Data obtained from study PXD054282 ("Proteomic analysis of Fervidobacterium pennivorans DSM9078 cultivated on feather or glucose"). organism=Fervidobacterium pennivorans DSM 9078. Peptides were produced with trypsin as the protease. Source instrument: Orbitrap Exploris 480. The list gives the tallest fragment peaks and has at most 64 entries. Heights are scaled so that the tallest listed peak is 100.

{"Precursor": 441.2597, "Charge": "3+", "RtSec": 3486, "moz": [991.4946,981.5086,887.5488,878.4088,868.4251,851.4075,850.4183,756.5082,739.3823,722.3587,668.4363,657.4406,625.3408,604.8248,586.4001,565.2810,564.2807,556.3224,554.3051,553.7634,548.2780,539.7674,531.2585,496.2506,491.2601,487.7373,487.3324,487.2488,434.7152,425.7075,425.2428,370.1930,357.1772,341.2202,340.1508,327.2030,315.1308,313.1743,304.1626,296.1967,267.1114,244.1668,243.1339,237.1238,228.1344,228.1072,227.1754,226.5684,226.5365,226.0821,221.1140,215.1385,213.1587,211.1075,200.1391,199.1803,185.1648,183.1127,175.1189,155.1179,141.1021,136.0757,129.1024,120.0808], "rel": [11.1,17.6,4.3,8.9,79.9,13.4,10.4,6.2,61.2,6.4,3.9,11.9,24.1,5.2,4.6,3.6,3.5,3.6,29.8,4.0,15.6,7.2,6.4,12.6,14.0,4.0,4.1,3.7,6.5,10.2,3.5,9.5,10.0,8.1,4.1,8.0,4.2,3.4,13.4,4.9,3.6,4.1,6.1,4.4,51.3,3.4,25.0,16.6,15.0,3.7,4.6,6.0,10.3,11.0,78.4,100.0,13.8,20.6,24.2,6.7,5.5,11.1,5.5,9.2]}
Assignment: IGTYMVAVLAKR
Probability correct: 90%
Competing matches: none
Mods: none
Elemental formula: C60H104N16O15S
Theoretical neutral mass: 1320.7588 Da
Bonds covered: 6 of 11
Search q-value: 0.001
From protein: Methylthioribose-1-phosphate isomerase (mtnA, H9U9M0)
Assigned peaks:
- 136.08: imm Y
- 175.12: y1
- 487.33: y4
- 586.40: y5
- 657.44: y6
- 756.51: y7
- 887.55: y8
Apparently also in the isolation window: LLNLENALHER (3+, m/z 441.25): b2 227.18, y2 304.16, b3 341.22, y4 554.31, y5 625.34, y6 739.38, y7 868.43, y8 981.51